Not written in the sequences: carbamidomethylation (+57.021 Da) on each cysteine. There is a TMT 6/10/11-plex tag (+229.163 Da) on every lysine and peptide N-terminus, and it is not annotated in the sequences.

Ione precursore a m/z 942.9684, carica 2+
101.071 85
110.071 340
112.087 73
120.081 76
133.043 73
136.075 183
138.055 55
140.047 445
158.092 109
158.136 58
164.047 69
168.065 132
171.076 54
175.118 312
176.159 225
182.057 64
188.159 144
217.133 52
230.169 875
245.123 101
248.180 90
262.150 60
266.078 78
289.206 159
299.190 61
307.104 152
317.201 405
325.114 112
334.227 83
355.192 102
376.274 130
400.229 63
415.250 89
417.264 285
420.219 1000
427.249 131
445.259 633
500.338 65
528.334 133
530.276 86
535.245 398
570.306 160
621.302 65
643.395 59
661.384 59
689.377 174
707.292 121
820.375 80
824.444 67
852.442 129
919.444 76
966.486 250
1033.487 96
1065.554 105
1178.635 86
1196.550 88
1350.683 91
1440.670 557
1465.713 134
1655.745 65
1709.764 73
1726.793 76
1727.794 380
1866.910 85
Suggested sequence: SQPFYNVLGDDGTSR
Probability correct: 0.99
Other candidates: nothing close
Mods: only the fixed ones
Chemical formula: C79[13C]4H126N21[15N]O28
Theoretical neutral mass: 1883.9216 Da
Bond coverage: 11 of 14
From protein: Hemimethylated DNA-binding domain-containing protein (NEMVEDRAFT_v1g240973, A7RVI4)
Species: Nematostella vectensis
Residues whose order the peaks leave open: P3-F4, G9-D10, G12-T13
Peak identities:
101.071 85 imm. Q
110.071 340 unknown
112.087 73 imm. R-17
120.081 76 imm. F
133.043 73 unknown
136.075 183 imm. Y
138.055 55 unknown
140.047 445 unknown
158.092 109 y1-17
158.136 58 unknown
164.047 69 unknown
168.065 132 unknown
171.076 54 unknown
175.118 312 y1
176.159 225 unknown
182.057 64 unknown
188.159 144 unknown
217.133 52 unknown
230.169 875 whole tag
245.123 101 y2-17
248.180 90 unknown
262.150 60 y2
266.078 78 unknown
289.206 159 a1
299.190 61 unknown
307.104 152 unknown
317.201 405 b1
325.114 112 unknown
334.227 83 unknown
355.192 102 unknown
376.274 130 unknown
400.229 63 unknown
415.250 89 unknown
417.264 285 a2
420.219 1000 y4
427.249 131 b2-18
445.259 633 b2
500.338 65 unknown
528.334 133 unknown
530.276 86 unknown
535.245 398 y5
570.306 160 unknown
621.302 65 int. PFYNV
643.395 59 unknown
661.384 59 a4
689.377 174 b4
707.292 121 y7
820.375 80 y8
824.444 67 a5
852.442 129 b5
919.444 76 y9
966.486 250 b6
1033.487 96 y10
1065.554 105 b7
1178.635 86 b8
1196.550 88 y11
1350.683 91 b10
1440.670 557 y13
1465.713 134 b11
1655.745 65 unknown
1709.764 73 unknown
1726.793 76 unknown
1727.794 380 unknown
1866.910 85 unknown

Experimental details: In terms of species, the sample is from Nematostella vectensis. Sample details: material: decellularized mesoglea (extracellular matrix). Digested with trypsin. Analysis was carried out on Q Exactive.